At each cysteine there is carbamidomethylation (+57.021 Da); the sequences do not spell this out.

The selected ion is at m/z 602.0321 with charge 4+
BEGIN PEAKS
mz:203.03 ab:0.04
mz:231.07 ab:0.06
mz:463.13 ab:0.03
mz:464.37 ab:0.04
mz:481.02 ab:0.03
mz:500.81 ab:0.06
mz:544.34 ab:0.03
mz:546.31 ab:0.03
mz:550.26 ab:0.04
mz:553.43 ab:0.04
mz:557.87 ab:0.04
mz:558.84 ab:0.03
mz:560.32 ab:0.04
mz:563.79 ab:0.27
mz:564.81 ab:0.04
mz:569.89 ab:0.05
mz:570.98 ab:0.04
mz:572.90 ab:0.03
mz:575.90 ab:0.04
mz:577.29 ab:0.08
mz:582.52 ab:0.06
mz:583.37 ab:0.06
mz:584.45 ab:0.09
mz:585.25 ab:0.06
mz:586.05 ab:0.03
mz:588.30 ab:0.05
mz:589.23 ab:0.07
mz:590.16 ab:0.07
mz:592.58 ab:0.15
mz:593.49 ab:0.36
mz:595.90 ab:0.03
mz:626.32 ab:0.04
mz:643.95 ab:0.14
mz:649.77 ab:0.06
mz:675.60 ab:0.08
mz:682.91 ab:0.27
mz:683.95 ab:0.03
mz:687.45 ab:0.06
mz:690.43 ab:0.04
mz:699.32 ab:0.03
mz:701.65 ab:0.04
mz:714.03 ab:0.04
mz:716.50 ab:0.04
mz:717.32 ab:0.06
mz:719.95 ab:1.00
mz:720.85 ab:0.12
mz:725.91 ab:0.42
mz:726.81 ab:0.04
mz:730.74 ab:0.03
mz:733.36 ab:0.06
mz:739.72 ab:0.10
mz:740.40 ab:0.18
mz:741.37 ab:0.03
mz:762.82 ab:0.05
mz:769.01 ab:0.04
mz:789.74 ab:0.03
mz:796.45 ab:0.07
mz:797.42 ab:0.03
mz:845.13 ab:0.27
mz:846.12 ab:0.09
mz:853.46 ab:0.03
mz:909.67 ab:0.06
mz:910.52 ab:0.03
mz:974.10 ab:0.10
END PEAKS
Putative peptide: TEEVEEPLEEEEEKKEEATK
Certainty: firm, 99%
Elemental formula: C100H161N23O45 | Monoisotopic mass: 2404.1017 Da | Mass error: -1.0 ppm | Intensity explained: 55% | Bond coverage: 8 of 19 | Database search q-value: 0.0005 | Residues whose order the peaks leave open: T1-E2, P7-L8, E11-K15, E16-K20
Identified fragments:
231.07  b2
563.79  y14+++
577.29  y5
584.45  b10-H2O++
588.30  b5
593.49  b10++
682.91  y17+++
699.32  b6-H2O
717.32  b6
719.95  b18+++ or y18-H2O+++
725.91  y18+++
739.72  y12++
845.13  y14++
974.10  y16++

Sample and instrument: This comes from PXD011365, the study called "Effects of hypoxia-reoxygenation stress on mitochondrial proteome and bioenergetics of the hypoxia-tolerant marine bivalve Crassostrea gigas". The sample was taken from Magallana gigas. Conditions of this sample: material: gill mitochondria; extract: phosphoprotein-enriched mitochondrial proteins. Enzyme used for proteolysis: trypsin. MS2 resolution: low (0.5 m/z tolerance).